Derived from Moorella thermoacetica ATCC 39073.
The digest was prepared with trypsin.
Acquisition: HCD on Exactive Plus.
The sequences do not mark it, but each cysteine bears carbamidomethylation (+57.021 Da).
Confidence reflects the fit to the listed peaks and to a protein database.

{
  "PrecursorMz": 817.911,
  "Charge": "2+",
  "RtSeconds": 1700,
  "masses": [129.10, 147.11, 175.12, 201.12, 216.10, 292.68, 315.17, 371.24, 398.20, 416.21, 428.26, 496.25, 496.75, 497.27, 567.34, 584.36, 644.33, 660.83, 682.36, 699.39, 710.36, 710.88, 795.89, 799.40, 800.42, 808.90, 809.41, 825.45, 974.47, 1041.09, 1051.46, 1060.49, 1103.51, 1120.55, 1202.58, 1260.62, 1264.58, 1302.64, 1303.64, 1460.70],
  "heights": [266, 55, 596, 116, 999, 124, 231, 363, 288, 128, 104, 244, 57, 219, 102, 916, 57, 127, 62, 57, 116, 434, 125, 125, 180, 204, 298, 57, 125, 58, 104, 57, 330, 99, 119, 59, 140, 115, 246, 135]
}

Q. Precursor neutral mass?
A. Mass (neutral) 1633.807 Da, computed as (m/z − 1.00728) × 2.

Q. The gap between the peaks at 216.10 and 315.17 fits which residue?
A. The observed gap, 99.07, agrees with the residue mass of valine (V), 99.07.

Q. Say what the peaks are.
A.
175.12 → y1
371.24 → y3
584.36 → y5
699.39 → y6
496.25 → y8++
1120.55 → y9
660.83 → y11++
710.36 → y12++
216.10 → b2
315.17 → b3
416.21 → b4
644.33 → b6
1051.46 → b9
1264.58 → b11
1460.70 → b13
567.34 → y5-NH3
682.36 → y6-NH3
974.47 → y8-NH3
1103.51 → y9-NH3
1202.58 → y10-NH3
1302.64 → y11-H2O
1303.64 → y11-NH3
398.20 → b4-H2O
497.27 → b5-H2O
808.90 → precursor-H2O++
201.12 → internal VT
809.41 → precursor-H2O++ M+1

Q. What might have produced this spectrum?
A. SQVTVEYEDGRPVR 0.99

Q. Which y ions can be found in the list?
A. y1, y3, y5, y6, y8, y9, y11 and y12.

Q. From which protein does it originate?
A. S-adenosylmethionine synthase (metK, Q2RK28), residues 177 to 190 (shared; other genes: 1).

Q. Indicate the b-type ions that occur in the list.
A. b2, b3, b4, b6, b9, b11 and b13.

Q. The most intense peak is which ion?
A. m/z 216.10 is identified as b2, representing the first 2 residues (SQ), charge 1+.